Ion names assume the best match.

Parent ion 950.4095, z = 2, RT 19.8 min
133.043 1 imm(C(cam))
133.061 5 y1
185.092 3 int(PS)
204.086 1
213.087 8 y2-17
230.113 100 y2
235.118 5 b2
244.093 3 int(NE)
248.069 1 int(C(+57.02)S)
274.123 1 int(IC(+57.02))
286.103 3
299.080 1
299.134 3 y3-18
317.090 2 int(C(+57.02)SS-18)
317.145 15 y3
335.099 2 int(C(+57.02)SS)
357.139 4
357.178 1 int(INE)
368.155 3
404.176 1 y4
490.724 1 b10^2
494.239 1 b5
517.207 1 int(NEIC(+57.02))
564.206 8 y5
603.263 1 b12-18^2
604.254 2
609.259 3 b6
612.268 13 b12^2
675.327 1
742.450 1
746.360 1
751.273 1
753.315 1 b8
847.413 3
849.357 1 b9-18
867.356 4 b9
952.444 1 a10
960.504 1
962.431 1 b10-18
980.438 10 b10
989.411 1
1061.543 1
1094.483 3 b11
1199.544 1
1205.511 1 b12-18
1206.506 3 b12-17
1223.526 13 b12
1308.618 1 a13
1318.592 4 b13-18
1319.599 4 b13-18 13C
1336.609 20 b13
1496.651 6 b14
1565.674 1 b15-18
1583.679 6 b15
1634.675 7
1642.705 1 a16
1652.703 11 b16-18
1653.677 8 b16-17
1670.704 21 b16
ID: HPSATDGSNINEIC(+57.02)SSPN (0.99)
Molecular formula: C75H118N24O32S
Monoisotopic mass: 1898.8065 Da
Matched intensity: 90%
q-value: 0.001
Species: Nezara viridula
Neutral mass: 1898.804 Da
Termini: one end was not made by the enzyme

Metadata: The sample was obtained from Nezara viridula. Recorded for this sample: material: salivary glands; sex and stage: mature female; extract: soluble protein extract, trypsin digest. The digestion used trypsin. Instrument = Q Exactive Plus.